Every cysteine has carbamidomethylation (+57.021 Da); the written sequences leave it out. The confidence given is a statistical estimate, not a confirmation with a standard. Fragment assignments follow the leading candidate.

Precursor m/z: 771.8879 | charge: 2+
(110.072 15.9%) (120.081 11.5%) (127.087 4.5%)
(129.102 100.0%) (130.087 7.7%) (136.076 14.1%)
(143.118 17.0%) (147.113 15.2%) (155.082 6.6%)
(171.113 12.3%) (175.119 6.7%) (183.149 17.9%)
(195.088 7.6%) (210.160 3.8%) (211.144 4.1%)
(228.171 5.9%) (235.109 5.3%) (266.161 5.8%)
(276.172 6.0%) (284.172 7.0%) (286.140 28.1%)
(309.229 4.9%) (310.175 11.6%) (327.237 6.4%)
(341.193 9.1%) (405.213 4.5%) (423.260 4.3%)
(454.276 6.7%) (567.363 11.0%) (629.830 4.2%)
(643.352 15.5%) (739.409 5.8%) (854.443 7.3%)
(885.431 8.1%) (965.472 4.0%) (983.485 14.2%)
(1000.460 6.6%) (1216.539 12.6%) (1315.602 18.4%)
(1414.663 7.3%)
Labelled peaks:
147.11 → y1
310.18 → y2
423.26 → y3
885.43 → y7
1000.46 → y8
1216.54 → y10
1315.60 → y11
1414.66 → y12
228.17 → b2
327.24 → b3
129.10 → y1-H2O
130.09 → y1-NH3
210.16 → b2-H2O
211.14 → b2-NH3
309.23 → b3-H2O
120.08 → immonium F
136.08 → immonium Y
Top candidate: KVVSEDGFEELYK (confident, 99%)
Molecular formula: C70H107N15O24
Calculated mass: 1541.7613 Da
Share of listed intensity explained: 52%
Cleavages seen: 8 of 12
Neutral mass: 1541.761 Da
Residues the ladder does not order: S4-E5, G7-E10

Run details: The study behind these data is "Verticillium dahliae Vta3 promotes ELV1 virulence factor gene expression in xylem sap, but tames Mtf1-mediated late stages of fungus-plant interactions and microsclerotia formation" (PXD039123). The specimen is from Verticillium dahliae JR2. For digestion, trypsin was used. Note that the instrument was Q Exactive HF. Where isotope peaks gave a fragment's charge, it was converted to its singly charged m/z.